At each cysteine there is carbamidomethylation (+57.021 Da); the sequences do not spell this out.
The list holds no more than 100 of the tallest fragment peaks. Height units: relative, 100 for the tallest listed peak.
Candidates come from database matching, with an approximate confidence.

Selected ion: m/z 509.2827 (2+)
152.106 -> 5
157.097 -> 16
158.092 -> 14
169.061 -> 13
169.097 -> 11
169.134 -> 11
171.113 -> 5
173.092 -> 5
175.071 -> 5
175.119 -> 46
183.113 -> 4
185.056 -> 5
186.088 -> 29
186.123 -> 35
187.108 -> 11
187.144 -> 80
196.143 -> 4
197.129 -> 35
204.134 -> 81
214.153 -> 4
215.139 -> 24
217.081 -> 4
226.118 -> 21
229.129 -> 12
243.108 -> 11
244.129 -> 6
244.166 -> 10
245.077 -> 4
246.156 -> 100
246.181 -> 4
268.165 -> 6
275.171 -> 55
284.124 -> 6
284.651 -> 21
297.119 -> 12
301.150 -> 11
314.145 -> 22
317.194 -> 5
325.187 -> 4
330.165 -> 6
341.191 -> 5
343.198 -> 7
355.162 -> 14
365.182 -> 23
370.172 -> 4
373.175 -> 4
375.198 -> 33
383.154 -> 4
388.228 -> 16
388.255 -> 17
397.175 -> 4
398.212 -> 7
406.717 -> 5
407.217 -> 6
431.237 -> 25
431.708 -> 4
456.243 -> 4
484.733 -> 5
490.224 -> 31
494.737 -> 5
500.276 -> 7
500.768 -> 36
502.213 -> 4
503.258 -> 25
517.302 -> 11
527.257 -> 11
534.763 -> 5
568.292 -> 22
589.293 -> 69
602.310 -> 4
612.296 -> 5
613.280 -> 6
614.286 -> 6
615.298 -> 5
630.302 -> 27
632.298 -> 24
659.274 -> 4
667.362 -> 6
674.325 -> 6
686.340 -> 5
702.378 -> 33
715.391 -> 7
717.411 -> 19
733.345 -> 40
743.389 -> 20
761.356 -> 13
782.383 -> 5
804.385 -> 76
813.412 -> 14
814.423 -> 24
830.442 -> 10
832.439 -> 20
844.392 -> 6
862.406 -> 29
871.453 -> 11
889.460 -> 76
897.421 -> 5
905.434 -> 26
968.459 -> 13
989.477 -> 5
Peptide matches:
- KGDSLELAGK [99%]
Formula: C43H76N12O16
Mass error: +0.6 ppm
Explained intensity: 29%
Cleavages seen: 8 of 9
Organism: Pseudomonas aeruginosa
Observed mass: 1016.551 Da
Order taken from the database: S4-L5
Interpreted peaks: 204.134 y2; 275.171 y3; 388.255 y4; 517.302 y5; 717.411 y7; 832.439 y8; 889.460 y9; 186.123 b2; 301.150 b3; 630.302 b6; 743.389 b7; 814.423 b8; 871.453 b9; 187.108 y2-NH3; 169.097 b2-NH3; 284.124 b3-NH3; 370.172 b4-H2O; 612.296 b6-H2O; 613.280 b6-NH3; 602.310 a6; 500.276 p-H2O^2+; 500.768 p-NH3^2+; 330.165 SLE internal
Apparently also in the isolation window: LTATEDAAAR/2 at m/z 509.76, with 175.119 y1; 215.139 b2; 246.156 y2; 317.194 y3; 388.228 y4; 503.258 y5; 632.298 y6; 733.345 y7; 804.385 y8; 905.434 y9

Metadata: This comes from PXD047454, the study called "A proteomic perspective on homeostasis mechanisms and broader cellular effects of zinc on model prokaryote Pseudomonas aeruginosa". Sample origin: Pseudomonas aeruginosa PAO1. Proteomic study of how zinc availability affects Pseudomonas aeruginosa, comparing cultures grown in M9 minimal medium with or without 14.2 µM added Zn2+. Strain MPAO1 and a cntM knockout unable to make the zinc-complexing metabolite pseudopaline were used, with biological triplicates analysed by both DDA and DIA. Protease used: trypsin. Data acquired on Q Exactive.